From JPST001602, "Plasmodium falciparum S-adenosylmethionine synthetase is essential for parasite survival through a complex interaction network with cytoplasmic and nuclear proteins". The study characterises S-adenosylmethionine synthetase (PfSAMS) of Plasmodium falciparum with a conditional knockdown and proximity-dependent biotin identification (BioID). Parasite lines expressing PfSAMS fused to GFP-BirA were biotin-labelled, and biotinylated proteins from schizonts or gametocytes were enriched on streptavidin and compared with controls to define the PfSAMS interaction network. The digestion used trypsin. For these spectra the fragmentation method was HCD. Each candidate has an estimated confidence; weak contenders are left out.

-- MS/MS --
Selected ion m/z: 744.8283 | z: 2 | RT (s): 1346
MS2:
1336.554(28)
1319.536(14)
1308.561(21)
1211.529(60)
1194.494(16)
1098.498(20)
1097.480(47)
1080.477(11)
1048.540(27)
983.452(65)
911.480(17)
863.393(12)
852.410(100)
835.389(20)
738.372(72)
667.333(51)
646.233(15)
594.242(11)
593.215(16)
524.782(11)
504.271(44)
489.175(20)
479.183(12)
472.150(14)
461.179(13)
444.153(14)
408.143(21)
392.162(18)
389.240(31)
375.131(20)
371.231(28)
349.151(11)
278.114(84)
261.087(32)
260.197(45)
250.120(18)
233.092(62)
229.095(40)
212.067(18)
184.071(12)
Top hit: YNNNMNAYDEIK, 0.99
PTMs: none
Chemical formula: C63H93N17O23S
Theoretical neutral mass: 1487.6351 Da
Intensity explained: 73%
Bonds covered: 9 of 11
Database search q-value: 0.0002
Assigned peaks: internal NN at 229.10, a2 at 250.12, y2 at 260.20, b2-NH3 at 261.09, b2 at 278.11, internal NAY at 349.15, y3-H2O at 371.23, b3-NH3 at 375.13, y3 at 389.24, b3 at 392.16, internal YDE at 408.14, b4-NH3 at 489.18, y4 at 504.27, y5 at 667.33, y6 at 738.37, y7-NH3 at 835.39, y7 at 852.41, y8 at 983.45, y9-NH3 at 1080.48, y9 at 1097.48, y10-NH3 at 1194.49, y10 at 1211.53, y11-NH3 at 1308.56